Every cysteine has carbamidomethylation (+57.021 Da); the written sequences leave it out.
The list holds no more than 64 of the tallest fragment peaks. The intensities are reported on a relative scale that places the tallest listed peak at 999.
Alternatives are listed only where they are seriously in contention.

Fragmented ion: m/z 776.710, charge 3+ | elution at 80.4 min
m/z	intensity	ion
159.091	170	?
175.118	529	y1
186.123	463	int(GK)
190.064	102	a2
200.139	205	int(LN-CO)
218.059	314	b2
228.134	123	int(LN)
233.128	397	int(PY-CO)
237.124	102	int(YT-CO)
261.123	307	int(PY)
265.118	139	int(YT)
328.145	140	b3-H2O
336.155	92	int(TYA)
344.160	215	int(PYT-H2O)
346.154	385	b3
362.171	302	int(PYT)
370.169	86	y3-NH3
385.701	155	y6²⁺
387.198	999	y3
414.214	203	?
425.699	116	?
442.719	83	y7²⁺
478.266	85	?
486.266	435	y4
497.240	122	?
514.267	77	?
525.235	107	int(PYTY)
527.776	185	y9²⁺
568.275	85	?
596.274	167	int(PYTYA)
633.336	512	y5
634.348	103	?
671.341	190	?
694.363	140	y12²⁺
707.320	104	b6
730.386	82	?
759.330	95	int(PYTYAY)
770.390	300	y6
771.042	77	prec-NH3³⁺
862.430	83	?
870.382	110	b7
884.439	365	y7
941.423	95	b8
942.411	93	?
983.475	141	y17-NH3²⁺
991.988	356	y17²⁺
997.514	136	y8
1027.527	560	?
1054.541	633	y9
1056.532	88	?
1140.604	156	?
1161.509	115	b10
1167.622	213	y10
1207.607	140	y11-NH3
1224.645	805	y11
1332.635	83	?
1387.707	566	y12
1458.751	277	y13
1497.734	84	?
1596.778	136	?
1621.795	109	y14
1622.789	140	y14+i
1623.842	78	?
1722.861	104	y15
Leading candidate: CGKPYTYAYGLGLNHFVPDR (99%)
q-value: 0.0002
From protein: Retinoid isomerohydrolase (RPE65, Q16518)
Precursor neutral mass: 2327.108 Da
Specificity: one end was not made by the enzyme

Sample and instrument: This sample is of Homo sapiens origin. The sample: material: retinal pigment epithelium, organelle-enriched fraction; clinical group: early AMD (Minnesota Grading System stage 2). The digesting enzyme was trypsin. Instrument used: Orbitrap Fusion Lumos.